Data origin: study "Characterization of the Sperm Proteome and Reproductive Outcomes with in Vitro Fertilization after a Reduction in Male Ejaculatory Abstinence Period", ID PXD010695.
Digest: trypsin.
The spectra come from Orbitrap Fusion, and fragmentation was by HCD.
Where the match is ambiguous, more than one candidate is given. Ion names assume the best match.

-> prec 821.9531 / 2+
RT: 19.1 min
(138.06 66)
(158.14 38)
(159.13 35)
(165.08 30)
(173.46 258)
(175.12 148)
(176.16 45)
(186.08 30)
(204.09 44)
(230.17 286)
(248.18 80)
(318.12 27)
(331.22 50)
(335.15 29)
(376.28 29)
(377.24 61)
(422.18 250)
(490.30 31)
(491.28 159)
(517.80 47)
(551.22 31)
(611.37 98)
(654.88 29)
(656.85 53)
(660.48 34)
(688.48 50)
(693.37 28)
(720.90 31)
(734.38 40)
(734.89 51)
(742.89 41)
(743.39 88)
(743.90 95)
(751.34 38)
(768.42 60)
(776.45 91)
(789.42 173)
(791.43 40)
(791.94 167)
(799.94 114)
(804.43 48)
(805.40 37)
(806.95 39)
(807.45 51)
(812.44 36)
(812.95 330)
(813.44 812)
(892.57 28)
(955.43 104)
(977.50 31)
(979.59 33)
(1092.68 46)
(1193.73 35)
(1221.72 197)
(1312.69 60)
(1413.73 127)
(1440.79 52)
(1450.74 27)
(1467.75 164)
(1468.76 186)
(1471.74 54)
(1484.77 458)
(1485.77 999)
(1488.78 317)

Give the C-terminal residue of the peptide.
Arginine, i.e. R.

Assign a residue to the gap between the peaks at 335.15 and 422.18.
Here the gap is 87.03, a match for serine (S) with its residue mass of 87.03.

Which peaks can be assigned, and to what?
175.12 is y1 +R, 335.15 is y2 +C[Carbamidomethyl], 422.18 is y3 +S, 551.22 is y4 +E, 751.34 is y6 +SL, 955.43 is y8 +GF, 1312.69 is y9 +K[TMT6plex], 656.85 is y9++, 331.22 is b1 +[TMT6plex]-T, 688.48 is b2 +K[TMT6plex], 892.57 is b4 +GF, 979.59 is b5 +S, 490.30 is b5++, 1092.68 is b6 +L, 1221.72 is b7 +E, 611.37 is b7++, 654.88 is b8++ +S, 734.89 is b9++ +C[Carbamidomethyl], 318.12 is y2-NH3, 660.48 is a2, 1193.73 is a7, 812.95 is p-H2O++, 813.44 is p-NH3++, 230.17 is cleaved tag

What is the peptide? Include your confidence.
[TMT6plex]-TK[TMT6plex]GFSLESC[Carbamidomethyl]R, confident, 99%

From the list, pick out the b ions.
b1, b2, b4, b5, b6, b7, b8 and b9.

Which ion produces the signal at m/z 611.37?
It is b7++ at m/z 611.37: the first 7 residues (TKGFSLE), charge 2+.

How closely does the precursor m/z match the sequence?
The calculated m/z comes out at 821.9530, for an error of +0.1 ppm.

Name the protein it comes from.
Calpain-1 catalytic subunit (CAPN1, P07384), residues 582 to 591.